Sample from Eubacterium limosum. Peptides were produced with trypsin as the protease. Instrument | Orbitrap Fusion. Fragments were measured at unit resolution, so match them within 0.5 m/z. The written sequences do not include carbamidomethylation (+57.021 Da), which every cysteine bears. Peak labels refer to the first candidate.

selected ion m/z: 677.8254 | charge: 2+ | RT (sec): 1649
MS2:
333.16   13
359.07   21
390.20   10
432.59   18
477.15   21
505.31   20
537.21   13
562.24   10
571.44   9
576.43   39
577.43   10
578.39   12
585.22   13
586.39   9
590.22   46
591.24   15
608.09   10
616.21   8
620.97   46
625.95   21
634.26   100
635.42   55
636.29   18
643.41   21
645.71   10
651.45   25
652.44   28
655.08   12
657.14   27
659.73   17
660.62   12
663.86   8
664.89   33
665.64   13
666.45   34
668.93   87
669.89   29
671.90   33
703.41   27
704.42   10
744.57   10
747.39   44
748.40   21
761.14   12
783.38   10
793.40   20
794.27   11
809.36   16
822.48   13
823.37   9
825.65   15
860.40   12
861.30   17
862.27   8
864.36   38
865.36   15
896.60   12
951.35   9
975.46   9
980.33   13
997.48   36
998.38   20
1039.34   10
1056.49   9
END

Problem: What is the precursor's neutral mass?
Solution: It is 1353.636 Da, since (m/z − 1.00728) × 2 gives that value.

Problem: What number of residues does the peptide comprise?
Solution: It contains 12 residues.

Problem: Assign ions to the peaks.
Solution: y3 +GEK at 333.16; y5 +TA at 505.31; y6 +E at 634.26; y7 +I at 747.39; y8 +L at 860.40; y9 +D at 975.46; b5 at 608.09; b8 +IET at 951.35; y6-H2O at 616.21; b4-H2O at 477.15; b5-H2O at 590.22; b6-H2O at 703.41; prec-H2O 2+ at 668.93; b5-H2O isotope at 591.24; b6-H2O isotope at 704.42; y7 isotope at 748.40

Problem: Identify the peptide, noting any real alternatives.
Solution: ESYDLIETAGEK
Est. probability: 99%